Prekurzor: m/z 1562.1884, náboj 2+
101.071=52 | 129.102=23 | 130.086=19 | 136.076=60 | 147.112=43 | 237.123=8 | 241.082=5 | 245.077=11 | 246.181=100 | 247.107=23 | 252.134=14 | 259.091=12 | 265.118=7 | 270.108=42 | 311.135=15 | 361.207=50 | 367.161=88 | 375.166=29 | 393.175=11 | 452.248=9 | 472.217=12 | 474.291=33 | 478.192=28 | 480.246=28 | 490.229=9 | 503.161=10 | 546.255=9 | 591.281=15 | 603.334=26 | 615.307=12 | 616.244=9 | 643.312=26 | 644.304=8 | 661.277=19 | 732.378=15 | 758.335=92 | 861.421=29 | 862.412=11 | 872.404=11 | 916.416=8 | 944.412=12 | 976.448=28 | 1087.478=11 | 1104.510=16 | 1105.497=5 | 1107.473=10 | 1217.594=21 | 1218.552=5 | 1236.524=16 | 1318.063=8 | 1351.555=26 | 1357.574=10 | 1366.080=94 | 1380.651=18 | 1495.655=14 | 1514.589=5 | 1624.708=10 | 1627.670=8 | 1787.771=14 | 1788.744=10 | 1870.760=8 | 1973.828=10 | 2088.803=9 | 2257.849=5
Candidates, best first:
1. YTQPPGDLYDWYEDYLQDEEEIDVK: 0.99
Formula: C142H195N29O51 | Mass error: +2.1 ppm | Matched intensity: 74% | Bonds covered: 19 of 24 | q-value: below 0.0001
Peak annotations:
imm. Q 101.071
y1-H2O 129.102
y1-NH3 130.086
imm. Y 136.076
y1 147.112
a2 237.123
int(EE-H2O) 241.082
int(ED) 245.077
y2 246.181
b2-H2O 247.107
int(PPG) 252.134
int(EE) 259.091
b2 265.118
int(PGD) 270.108
y3 361.207
int(PPGD) 367.161
b3-H2O 375.166
b3 393.175
b4-H2O 472.217
y4 474.291
int(PPGDL) 480.246
b4 490.229
int(DEEE) 503.161
int(PGDLY) 546.255
y5 603.334
b6 644.304
int(PGDLYD) 661.277
y6 732.378
y7 861.421
b8 872.404
y8 976.448
y9-NH3 1087.478
y9 1104.510
y10 1217.594
y22-NH3++ 1357.574
y22++ 1366.080
y11 1380.651
y12 1495.655
y13 1624.708
y14 1787.771

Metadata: Sample: Drosophila melanogaster. Enzymatic digestion was performed using trypsin. Setup: Q Exactive, HCD.